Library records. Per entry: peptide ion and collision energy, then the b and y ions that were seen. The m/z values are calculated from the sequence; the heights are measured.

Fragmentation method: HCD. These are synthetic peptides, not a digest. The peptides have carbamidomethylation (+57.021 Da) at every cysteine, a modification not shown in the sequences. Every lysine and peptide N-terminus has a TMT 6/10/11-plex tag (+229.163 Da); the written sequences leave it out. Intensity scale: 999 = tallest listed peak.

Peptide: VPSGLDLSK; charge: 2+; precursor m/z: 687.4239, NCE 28
- 329.24,999 "b1"
- 376.28,60 "y1"
- 426.29,10 "b2"
- 463.31,60 "y2"
- 513.32,10 "b3"
- 523.31,200 "y8++"
- 576.39,180 "y3"
- 683.43,20 "b5"
- 691.42,40 "y4"
- 798.46,100 "b6"
- 861.52,20 "y6"
- 911.54,10 "b7"
- 948.56,20 "y7"
- 998.57,10 "b8"
- 1045.61,509 "y8"

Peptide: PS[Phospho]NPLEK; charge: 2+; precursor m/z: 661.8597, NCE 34
- 327.22,50 "b1"
- 376.28,799 "y1"
- 415.25,40 "y5++"
- 494.22,130 "b2"
- 505.32,330 "y2"
- 608.26,180 "b3"
- 618.40,110 "y3"
- 715.46,999 "y4"
- 818.40,20 "b5"
- 829.50,380 "y5"
- 947.44,50 "b6"

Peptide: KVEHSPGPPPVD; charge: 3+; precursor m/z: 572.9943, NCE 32
- 330.17,50 "y3"
- 408.27,20 "b3++"
- 427.22,230 "y4"
- 476.80,120 "b4++"
- 520.32,350 "b5++"
- 524.27,70 "y5"
- 568.85,20 "b6++"
- 597.36,999 "b7++"
- 645.88,80 "b8++"
- 678.35,10 "y7"
- 694.41,20 "b9++"

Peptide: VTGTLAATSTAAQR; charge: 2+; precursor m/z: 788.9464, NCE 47
- 175.12,999 "y1"
- 303.18,130 "y2"
- 329.24,689 "b1"
- 374.21,140 "y3"
- 430.29,200 "b2"
- 445.25,150 "y4"
- 487.31,220 "b3"
- 546.30,60 "y5"
- 588.36,529 "b4"
- 633.33,60 "y6"
- 701.44,430 "b5"
- 734.38,30 "y7"
- 772.48,290 "b6"
- 805.42,40 "y8"
- 843.51,120 "b7"
- 876.45,50 "y9"
- 944.56,30 "b8"
- 989.54,30 "y10"
- 1147.61,20 "y12"
- 1248.65,30 "y13"

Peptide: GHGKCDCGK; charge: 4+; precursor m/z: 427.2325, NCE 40
- 212.63,699 "b2++"
- 241.14,200 "b3++"
- 280.18,150 "b4+++"
- 287.19,170 "b1"
- 297.17,70 "y3++"
- 333.53,170 "b5+++"
- 371.87,529 "b6+++"
- 376.28,519 "y1"
- 419.77,390 "b4++"
- 424.25,170 "b2"
- 433.30,999 "y2"
- 481.27,90 "b3"
- 557.30,290 "b6++"
- 593.33,380 "y3"
- 613.33,70 "y6++"
- 641.84,130 "y7++"
- 708.35,170 "y4"

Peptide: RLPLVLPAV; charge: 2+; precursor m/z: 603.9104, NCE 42
- 118.09,30 "y1"
- 189.12,270 "y2"
- 286.18,919 "y3"
- 355.25,749 "b4++"
- 386.27,350 "b1"
- 404.78,999 "b5++"
- 461.33,450 "b6++"
- 499.36,110 "b2"
- 509.85,210 "b7++"
- 545.37,70 "b8++"
- 596.41,60 "b3"
- 709.49,659 "b4"
- 808.56,939 "b5"
- 921.64,340 "b6"

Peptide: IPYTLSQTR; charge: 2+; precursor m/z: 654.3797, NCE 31
- 175.12,50 "y1"
- 343.25,579 "b1"
- 483.26,30 "y8++"
- 491.26,20 "y4"
- 603.37,20 "b3"
- 604.34,20 "y5"
- 704.42,40 "b4"
- 705.39,40 "y6"
- 817.50,30 "b5"
- 868.45,30 "y7"
- 904.53,20 "b6"
- 965.51,999 "y8"
- 1032.59,20 "b7"
- 1133.64,30 "b8"

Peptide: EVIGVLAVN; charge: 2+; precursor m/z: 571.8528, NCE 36
- 133.06,160 "y1"
- 232.13,80 "y2"
- 359.21,60 "b1"
- 458.28,150 "b2"
- 571.37,180 "b3"
- 572.34,30 "y6"
- 628.39,519 "b4"
- 727.46,999 "b5"
- 840.54,450 "b6"
- 911.58,300 "b7"

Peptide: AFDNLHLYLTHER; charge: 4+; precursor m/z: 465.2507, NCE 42
- 175.12,819 "y1"
- 221.11,420 "y3++"
- 271.64,90 "y4++"
- 301.21,569 "b1"
- 304.16,609 "y2"
- 328.18,30 "y5++"
- 356.86,30 "y8+++"
- 409.71,30 "y6++"
- 441.22,599 "y3"
- 448.28,350 "b2"
- 464.25,629 "b6++"
- 520.79,90 "b7++"
- 534.78,20 "y8++"
- 542.27,440 "y4"
- 563.30,999 "b3"
- 602.32,10 "b8++"
- 655.35,220 "y5"
- 677.35,739 "b4"
- 790.43,609 "b5"
- 818.42,220 "y6"
- 927.49,20 "b6"
- 931.50,100 "y7"

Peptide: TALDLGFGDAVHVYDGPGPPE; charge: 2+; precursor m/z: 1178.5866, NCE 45
- 148.06,10 "y1"
- 245.11,739 "y2"
- 331.22,360 "b1"
- 342.17,529 "y3"
- 399.19,30 "y4"
- 402.26,420 "b2"
- 496.24,30 "y5"
- 515.34,220 "b3"
- 553.26,10 "y6"
- 630.37,999 "b4"
- 743.45,200 "b5"
- 800.47,370 "b6"
- 947.54,50 "b7"
- 1004.56,20 "b8"
- 1119.59,200 "b9"
- 1190.63,90 "b10"
- 1289.69,20 "b11"